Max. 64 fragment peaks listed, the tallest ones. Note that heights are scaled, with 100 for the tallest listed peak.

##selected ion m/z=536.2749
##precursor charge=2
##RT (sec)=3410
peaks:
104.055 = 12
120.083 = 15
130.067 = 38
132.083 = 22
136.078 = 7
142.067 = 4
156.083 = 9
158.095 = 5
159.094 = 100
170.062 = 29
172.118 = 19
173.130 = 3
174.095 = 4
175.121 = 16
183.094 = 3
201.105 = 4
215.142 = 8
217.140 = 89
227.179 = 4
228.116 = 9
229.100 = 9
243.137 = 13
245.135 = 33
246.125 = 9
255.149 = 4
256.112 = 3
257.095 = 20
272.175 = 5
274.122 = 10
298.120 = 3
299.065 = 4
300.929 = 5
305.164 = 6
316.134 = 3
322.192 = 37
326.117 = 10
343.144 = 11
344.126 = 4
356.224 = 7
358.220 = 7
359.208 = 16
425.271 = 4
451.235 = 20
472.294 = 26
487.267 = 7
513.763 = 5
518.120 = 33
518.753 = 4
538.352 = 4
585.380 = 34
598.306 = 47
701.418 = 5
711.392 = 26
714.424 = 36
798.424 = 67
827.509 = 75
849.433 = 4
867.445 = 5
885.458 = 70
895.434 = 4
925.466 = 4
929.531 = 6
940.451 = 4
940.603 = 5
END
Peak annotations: 175.12 y1 +R; 322.19 y2 +F; 451.24 y3 +E; 598.31 y4 +F; 711.39 y5 +L; 798.42 y6 +S; 885.46 y7 +S; 274.12 b2 +WS; 158.10 y1-17; 305.16 y2-17; 867.45 y7-18; 256.11 b2-18; 343.14 b3-18; 246.13 a2; 120.08 imm(F); 159.09 imm(W)
Assignment: WSSLFEFR
Probability: 0.99
Modifications: none
Theoretical neutral mass: 1070.5185 Da
Precursor error: +15.6 ppm
Intensity explained: 40%
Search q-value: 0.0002
Organism: Carnobacterium maltaromaticum
Observed mass: 1070.535 Da
Residues the ladder does not order: none
Looks chimeric with: MILEILSPR, 2+, precursor 536.32. Ions: 245.14 b2; 272.18 y2; 358.22 b3; 359.21 y3; 472.29 y4; 487.27 b4; 585.38 y5; 714.42 y6; 827.51 y7

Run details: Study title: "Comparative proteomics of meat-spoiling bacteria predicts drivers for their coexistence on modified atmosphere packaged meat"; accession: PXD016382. Protease: trypsin. The fragmentation method was HCD, and the measurements were made on Q Exactive HF-X.